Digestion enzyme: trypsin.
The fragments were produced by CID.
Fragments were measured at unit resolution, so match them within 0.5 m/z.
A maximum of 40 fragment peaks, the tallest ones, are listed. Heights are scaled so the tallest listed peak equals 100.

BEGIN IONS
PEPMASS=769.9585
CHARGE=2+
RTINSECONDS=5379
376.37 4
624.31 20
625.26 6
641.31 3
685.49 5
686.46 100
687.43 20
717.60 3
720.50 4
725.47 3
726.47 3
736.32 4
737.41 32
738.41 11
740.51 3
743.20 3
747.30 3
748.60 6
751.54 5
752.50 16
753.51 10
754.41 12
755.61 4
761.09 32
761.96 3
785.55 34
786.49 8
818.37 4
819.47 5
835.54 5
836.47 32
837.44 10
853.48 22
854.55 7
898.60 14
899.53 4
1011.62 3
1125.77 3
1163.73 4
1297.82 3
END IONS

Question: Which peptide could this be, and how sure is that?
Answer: QIGDNLIVPGGVK[TMT6plex]
Estimated probability: 0.99
Lower-ranked matches: none

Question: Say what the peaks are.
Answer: 686.46 (y5), 785.55 (y6), 761.09 (prec-H2O²⁺), 737.41 (b7-NH3), 836.47 (b8-NH3), 853.48 (b8), 624.31 (b6-NH3), 687.43 (y5+i), 898.60 (y7), 754.41 (b7), 738.41 (b7-NH3+i), 837.44 (b8-NH3+i), 786.49 (y6+i), 854.55 (b8+i), 625.26 (b6-NH3+i), 835.54 (b8-H2O), 899.53 (y7+i), 376.37 (y1), 1163.73 (b12), 726.47 (a7), 1011.62 (y8), 641.31 (b6), 1125.77 (y9), 1297.82 (y11)

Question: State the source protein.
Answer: Dihydropyrimidinase-related protein 3 (DPYSL3, Q14195), residues 44 to 56.

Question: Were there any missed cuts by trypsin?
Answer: No, none.